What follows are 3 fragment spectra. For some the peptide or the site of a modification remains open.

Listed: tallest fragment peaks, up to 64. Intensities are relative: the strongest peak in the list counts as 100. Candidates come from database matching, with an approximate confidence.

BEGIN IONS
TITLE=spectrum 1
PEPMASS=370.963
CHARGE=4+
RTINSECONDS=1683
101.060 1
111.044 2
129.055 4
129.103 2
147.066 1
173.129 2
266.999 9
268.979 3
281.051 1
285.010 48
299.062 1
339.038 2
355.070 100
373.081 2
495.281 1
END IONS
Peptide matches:
1. KLYSLIGTTVIEGS (confidence 60%)
Precursor neutral mass: 1479.823 Da
Ion assignments: none made

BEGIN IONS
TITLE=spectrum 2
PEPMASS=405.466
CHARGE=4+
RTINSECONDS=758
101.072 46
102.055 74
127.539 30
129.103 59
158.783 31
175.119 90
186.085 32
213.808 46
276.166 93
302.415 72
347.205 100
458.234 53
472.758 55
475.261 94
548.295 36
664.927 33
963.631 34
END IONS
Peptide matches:
1. TKKQELSEAEQATR (confidence 90%)
Monoisotopic mass: 1617.8322 Da; Cleavages seen: 5 of 13; Precursor neutral mass: 1617.835 Da; Residues the ladder does not order: T1-E8, A9-E10
Ion assignments: {"Q immonium": 101.072, "E immonium": 102.055, "y1": 175.119, "y2": 276.166, "y3": 347.205, "y4-NH3": 458.234, "b8²⁺": 472.758, "y4": 475.261}

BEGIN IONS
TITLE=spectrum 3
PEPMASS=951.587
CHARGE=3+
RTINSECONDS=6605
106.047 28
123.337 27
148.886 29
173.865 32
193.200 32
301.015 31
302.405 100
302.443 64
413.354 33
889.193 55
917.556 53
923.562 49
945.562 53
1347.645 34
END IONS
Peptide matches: no confident match
Precursor neutral mass: 2851.739 Da

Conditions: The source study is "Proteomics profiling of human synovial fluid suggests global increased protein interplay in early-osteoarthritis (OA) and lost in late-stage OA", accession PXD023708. Derived from Homo sapiens. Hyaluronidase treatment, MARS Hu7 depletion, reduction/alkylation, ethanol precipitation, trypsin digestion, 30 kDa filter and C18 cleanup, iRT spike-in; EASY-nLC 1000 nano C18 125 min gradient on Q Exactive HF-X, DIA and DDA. Sample conditions: material: synovial fluid. The proteins had been digested by trypsin. The instrument in this experiment was Q Exactive HF-X; ions were fragmented by HCD.